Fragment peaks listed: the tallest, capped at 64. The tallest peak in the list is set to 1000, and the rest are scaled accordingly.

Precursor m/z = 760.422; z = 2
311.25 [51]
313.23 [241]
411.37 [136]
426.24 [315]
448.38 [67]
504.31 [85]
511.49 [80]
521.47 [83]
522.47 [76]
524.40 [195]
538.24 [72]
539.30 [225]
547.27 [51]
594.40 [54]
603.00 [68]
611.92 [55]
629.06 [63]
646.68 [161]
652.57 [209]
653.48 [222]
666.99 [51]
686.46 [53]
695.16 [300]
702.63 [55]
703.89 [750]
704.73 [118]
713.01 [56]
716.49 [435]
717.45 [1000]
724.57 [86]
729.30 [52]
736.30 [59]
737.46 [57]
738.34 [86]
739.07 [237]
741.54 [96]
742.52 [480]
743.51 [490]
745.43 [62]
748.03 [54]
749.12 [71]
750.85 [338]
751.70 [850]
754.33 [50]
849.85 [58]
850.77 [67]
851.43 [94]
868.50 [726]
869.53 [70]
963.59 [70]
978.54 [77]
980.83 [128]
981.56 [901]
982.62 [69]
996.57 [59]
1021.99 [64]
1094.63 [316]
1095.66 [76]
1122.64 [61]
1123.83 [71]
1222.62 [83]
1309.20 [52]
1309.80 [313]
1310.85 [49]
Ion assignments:
y8: 981.56
precursor-H2O^2: 751.70
y12^2: 703.89
y7: 868.50
y9: 1094.63
b4: 426.24
y11: 1309.80
b5: 539.30
y5: 653.48
b6: 652.57
y4: 524.40
y11-H2O^2: 646.68
y3: 411.37
y7-NH3: 851.43
y10: 1222.62
b5-H2O: 521.47
a5: 511.49
b9-H2O: 978.54
y9+i: 1095.66
y8-H2O: 963.59
y7+i: 869.53
y8+i: 982.62
b9: 996.57
y10^2: 611.92
y6: 754.33
y11+i: 1310.85
Rank 1: IPSQLLNTELTER(+6) [confident]
Mods: a heavy SILAC label on R13
Elemental formula: C59[13C]6H112N18O23
Theoretical neutral mass: 1518.8349 Da
Bonds covered: 10 of 12
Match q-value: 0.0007
From protein: Peroxidasin homolog (Pxdn, Q3UQ28)
Precursor neutral mass: 1518.829 Da
Order not fixed by the main ion series: T11-R13

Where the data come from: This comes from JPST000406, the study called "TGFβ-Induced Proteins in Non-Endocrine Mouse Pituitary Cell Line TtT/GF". The sample derives from Mus musculus. Conditions of this sample: strain: TtT/GF; material: cultured cells; silac mix: vehicle (light) and TGFβ (heavy); fraction: fraction 5. Enzyme used for proteolysis: trypsin. Acquired on LTQ Orbitrap. Fragment masses are of low resolution, good to about 0.5 m/z.